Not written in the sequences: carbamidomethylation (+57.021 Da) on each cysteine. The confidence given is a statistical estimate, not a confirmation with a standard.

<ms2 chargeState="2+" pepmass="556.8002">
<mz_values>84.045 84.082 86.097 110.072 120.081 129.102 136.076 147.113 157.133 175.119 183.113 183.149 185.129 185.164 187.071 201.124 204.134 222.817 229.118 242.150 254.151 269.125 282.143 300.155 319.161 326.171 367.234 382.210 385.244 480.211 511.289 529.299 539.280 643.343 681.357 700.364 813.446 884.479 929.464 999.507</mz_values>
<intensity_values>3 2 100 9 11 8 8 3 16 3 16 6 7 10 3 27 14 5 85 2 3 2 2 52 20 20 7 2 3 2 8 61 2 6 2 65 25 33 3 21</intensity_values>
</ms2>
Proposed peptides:
- IDALGNPIDGK, 0.99
Mods: none | Calculated mass: 1111.5873 Da | Intensity explained: 86% | Bonds covered: 10 of 10 | Protein: ATP synthase subunit alpha (BJF96_g10129, A0A2J8E1K6) | Location: 151-161 | Stretches of unproven order: none
Labelled peaks: 86.10 Imm-L/I; 229.12 b2; 700.36 y7; 529.30 y5; 300.16 b3; 884.48 y9; 201.12 a2; 813.45 y8; 999.51 y10; 326.17 int(PID); 319.16 y3; 157.13 int(AL-CO); 204.13 y2; 129.10 y1-H2O; 511.29 y5-H2O; 185.13 int(AL); 643.34 y6; 187.07 int(DA); 147.11 y1; 681.36 b7; 269.13 int(GNP); 382.21 int(LGNP); 84.08 Imm-K-NH3; 282.14 b3-H2O; 242.15 int(ALG)

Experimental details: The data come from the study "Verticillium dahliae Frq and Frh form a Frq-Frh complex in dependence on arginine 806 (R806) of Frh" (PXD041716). The material is from Verticillium dahliae JR2. Sample details: strain: JR2; material: mycelium; medium: simulated xylem medium; time: 2 days; extract: GFP pull-down eluate. Digestion of the proteins employed trypsin. What were the spectra measured on? Q Exactive HF. Fragments with a clear isotope pattern were recalculated as singly charged ions.